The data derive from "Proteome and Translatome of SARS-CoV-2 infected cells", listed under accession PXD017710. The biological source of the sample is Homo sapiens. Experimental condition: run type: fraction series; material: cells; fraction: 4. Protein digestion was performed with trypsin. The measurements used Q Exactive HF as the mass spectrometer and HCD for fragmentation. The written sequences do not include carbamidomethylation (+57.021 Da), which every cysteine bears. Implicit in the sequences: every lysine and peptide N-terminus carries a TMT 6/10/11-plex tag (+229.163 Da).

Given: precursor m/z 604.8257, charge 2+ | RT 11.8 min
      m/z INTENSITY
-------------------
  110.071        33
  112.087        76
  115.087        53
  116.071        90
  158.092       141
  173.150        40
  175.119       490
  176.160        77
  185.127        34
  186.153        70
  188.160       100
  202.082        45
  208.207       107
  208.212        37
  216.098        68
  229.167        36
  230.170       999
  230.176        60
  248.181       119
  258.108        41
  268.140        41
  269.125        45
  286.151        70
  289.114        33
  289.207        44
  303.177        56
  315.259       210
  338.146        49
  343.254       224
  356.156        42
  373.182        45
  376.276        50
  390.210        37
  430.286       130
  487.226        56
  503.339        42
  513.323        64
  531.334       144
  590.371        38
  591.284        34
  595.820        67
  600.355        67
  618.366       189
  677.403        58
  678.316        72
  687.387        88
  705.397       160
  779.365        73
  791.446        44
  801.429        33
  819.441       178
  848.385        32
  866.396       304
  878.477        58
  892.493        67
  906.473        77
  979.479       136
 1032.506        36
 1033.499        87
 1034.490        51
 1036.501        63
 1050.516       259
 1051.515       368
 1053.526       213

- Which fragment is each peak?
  {"y1 +R": 175.119, "y2 +Q": 303.177, "y3 +S": 390.210, "y5 +SN": 591.284, "y6 +S": 678.316, "y7 +T": 779.365, "y8 +S": 866.396, "b1 +L": 343.254, "b2 +S": 430.286, "b3 +T": 531.334, "b4 +S": 618.366, "b5 +S": 705.397, "b6 +N": 819.441, "b7 +S": 906.473, "y1-NH3": 158.092, "y2-NH3": 286.151, "y3-NH3": 373.182, "y4-NH3": 487.226, "y8-H2O": 848.385, "b3-H2O": 513.323, "b4-H2O": 600.355, "b5-H2O": 687.387, "b6-H2O": 801.429, "a1": 315.259, "a3": 503.339, "a4": 590.371, "a5": 677.403, "a6": 791.446, "a7": 878.477, "precursor-H2O++": 595.820, "internal SN": 202.082, "internal SQ": 216.098, "internal SSN": 289.114, "imm R-NH3": 112.087, "intact tag": 230.170}

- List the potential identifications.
  LSTSSNSQR
Chance of being right: 99%
Other contenders: none

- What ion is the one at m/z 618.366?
  For m/z 618.366, the assignment is b4: the first 4 residues (LSTS), charge 1+.

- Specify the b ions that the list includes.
  b1, b2, b3, b4, b5, b6 and b7.

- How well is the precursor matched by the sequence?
  We calculate m/z 604.8253, so the error is +0.7 ppm.